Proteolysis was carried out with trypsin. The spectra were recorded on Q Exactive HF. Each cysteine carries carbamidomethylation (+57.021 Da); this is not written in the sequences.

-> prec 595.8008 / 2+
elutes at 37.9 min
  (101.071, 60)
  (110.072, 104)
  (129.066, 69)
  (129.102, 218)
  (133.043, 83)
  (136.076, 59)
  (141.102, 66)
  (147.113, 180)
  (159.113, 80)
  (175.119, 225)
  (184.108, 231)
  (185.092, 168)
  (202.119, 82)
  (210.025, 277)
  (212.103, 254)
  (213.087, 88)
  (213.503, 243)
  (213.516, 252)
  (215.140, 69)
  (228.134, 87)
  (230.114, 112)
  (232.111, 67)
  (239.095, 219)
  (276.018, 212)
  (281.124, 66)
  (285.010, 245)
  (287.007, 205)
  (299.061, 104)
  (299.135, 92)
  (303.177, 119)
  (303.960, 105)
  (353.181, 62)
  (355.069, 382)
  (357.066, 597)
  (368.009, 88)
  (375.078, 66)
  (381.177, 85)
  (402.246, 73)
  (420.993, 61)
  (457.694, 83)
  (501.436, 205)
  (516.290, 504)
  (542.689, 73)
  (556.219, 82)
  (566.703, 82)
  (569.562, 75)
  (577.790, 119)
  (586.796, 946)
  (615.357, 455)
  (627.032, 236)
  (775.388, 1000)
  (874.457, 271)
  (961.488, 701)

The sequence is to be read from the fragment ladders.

Charge 2+ and m/z 595.8008 put the neutral mass of the precursor at 1189.587 Da.

We read the y series from the C-terminus, starting from water plus a proton (19.018):
y1 175.119: +156.101 = R
y2 303.177: +128.058 = Q
y3 402.246: +99.069 = V
y4 516.290: +114.044 = N
y5 615.357: +99.067 = V
y6 775.388: +160.031 = C(+57.02)
y7 874.457: +99.069 = V
y8 961.488: +87.031 = S
Delta (MH+ - last y): 229.11 = tentatively Q + T, order unknown

What the steps support is (229.11 Da)SVCVNVQR; they leave the rest open.

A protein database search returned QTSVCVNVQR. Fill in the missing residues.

Gap 229.11 -> QT (229.106)
Its calculated mass is 1189.587 Da, and the precursor gives 1189.587.

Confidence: 0.99
Assigned peaks:
- 175.12: y1
- 303.18: y2
- 402.25: y3
- 516.29: y4
- 615.36: y5
- 775.39: y6
- 874.46: y7
- 961.49: y8
- 230.11: b2
- 212.10: b2-H2O
- 213.09: b2-NH3
- 299.14: b3-H2O
- 101.07: a1
- 202.12: a2
- 586.80: parent-H2O^2
- 228.13: internal-VQ
- 133.04: imm C(cam)